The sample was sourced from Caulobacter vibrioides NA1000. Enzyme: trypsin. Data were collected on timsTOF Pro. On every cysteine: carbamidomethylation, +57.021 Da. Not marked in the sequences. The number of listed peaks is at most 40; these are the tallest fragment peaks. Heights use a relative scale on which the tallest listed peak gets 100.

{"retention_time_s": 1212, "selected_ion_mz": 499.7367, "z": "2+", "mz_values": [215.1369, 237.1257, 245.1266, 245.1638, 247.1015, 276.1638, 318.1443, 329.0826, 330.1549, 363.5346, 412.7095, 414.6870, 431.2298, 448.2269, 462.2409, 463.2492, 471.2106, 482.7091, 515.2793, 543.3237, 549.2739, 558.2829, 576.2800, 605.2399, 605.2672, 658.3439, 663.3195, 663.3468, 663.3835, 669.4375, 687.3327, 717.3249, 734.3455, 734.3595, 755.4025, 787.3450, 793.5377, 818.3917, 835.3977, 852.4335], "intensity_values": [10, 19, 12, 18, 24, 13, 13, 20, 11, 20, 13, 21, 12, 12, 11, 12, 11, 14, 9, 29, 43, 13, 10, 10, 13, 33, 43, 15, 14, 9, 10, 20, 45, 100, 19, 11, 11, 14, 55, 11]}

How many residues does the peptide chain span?
Its length is 8 residues.

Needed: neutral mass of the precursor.
In daltons, 997.459, from (m/z − 1.00728) × 2.

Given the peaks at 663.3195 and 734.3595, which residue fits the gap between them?
For a gap of 71.0400, the match is alanine (A), with residue mass 71.0371.

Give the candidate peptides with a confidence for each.
YTANSWTR (almost certain)

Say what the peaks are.
237.1257 [a2], 247.1015 [b2-H2O], 276.1638 [y2], 318.1443 [b3-H2O], 462.2409 [y3], 549.2739 [y4], 663.3195 [y5], 717.3249 [y6-NH3], 734.3595 [y6], 835.3977 [y7]

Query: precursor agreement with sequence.
By calculation the m/z is 499.7381, which means an error of -2.9 ppm.

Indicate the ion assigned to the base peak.
What appears at m/z 734.3595 is y6, namely the last 6 residues (ANSWTR), charge 1+.